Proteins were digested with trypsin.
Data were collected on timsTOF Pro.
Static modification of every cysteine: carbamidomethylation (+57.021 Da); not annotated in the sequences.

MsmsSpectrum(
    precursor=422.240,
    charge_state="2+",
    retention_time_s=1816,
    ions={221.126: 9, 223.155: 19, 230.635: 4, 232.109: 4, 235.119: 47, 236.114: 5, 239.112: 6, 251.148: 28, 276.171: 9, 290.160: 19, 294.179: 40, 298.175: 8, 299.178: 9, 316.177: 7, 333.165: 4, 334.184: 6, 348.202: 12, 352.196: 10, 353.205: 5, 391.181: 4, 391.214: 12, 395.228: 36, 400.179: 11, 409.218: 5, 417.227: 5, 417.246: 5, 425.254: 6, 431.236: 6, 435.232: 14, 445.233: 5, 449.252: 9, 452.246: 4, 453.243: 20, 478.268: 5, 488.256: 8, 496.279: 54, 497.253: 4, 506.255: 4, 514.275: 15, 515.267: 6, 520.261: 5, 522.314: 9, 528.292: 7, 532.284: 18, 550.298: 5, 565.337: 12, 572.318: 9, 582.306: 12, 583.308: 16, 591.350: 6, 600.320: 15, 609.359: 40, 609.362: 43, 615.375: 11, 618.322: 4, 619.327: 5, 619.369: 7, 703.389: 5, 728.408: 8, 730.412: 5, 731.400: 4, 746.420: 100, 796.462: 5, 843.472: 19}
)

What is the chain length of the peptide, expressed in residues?
Peptide length = 7 residues.

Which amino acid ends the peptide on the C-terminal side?
That is lysine (K).

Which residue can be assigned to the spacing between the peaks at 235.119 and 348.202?
Here the gap is 113.083, a match for leucine or isoleucine (L/I) with its residue mass of 113.084.

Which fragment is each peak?
294.179 = y2, 395.228 = y3, 496.279 = y4, 609.362 = y5, 746.420 = y6, 235.119 = b2, 348.202 = b3, 449.252 = b4, 550.298 = b5, 276.171 = y2-H2O, 478.268 = y4-H2O, 591.350 = y5-H2O, 728.408 = y6-H2O, 431.236 = b4-H2O, 532.284 = b5-H2O, 843.472 = prec, 352.196 = int(HLT), 453.243 = int(HLTT)

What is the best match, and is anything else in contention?
PHLTTFK [very strong, 98%]